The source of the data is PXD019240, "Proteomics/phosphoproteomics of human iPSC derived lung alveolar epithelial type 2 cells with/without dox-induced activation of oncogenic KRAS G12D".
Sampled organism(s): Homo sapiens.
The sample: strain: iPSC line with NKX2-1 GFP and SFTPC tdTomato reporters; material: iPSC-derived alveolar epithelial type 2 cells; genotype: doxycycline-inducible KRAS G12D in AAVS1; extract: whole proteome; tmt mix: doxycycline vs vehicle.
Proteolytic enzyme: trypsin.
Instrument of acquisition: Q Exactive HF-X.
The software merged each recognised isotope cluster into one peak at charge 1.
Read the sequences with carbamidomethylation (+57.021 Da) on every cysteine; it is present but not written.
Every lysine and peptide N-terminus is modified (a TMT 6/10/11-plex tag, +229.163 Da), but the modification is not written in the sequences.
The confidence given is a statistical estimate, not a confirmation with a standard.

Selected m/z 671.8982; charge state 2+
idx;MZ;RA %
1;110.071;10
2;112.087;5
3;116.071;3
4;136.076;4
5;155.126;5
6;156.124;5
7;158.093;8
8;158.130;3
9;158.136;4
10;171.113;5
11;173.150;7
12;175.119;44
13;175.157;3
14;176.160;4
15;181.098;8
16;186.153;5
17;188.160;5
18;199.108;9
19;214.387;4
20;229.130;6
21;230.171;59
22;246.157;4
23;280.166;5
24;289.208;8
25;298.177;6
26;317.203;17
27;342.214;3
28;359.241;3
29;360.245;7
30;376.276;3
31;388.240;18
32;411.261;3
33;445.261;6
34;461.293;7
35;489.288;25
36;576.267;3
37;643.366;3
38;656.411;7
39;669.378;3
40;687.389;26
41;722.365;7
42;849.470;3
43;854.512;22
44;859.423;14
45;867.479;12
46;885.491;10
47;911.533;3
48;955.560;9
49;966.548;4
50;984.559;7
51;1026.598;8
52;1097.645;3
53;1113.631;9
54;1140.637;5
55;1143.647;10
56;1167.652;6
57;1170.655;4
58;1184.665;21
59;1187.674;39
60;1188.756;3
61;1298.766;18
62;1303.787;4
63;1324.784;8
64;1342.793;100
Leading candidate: SATPTPTVIAR
Confidence: 99%
Modifications: only the fixed ones | Chemical formula: C56[13C]4H104N15[15N]O18 | Calculated mass: 1341.7819 Da | Share of listed intensity explained: 63% | Bond coverage: 8 of 10 | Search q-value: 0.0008 | Source protein: Zinc finger protein 516 (ZNF516, Q92618) | Residues: 928-938 | Organism: Homo sapiens | Observed mass: 1341.782 Da | Order not fixed by the main ion series: P4-T5, P6-T7
Explained peaks: 175.119 -> y1+ | 246.157 -> y2+ | 359.241 -> y3+ | 656.411 -> y6+ | 854.512 -> y8+ | 955.560 -> y9+ | 1026.598 -> y10+ | 317.203 -> b1+ | 388.240 -> b2+ | 489.288 -> b3+ | 687.389 -> b5+ | 885.491 -> b7+ | 984.559 -> b8+ | 1097.645 -> b9+ | 158.093 -> y1-NH3+ | 229.130 -> y2-NH3+ | 342.214 -> y3-NH3+ | 669.378 -> b5-H2O+ | 867.479 -> b7-H2O+ | 966.548 -> b8-H2O+ | 289.208 -> a1+ | 360.245 -> a2+ | 461.293 -> a3+ | 1342.793 -> parent+ | 280.166 -> PTV-H2O internal | 298.177 -> PTV internal | 411.261 -> PTVI internal | 112.087 -> imm(R-NH3) | 230.171 -> tag ion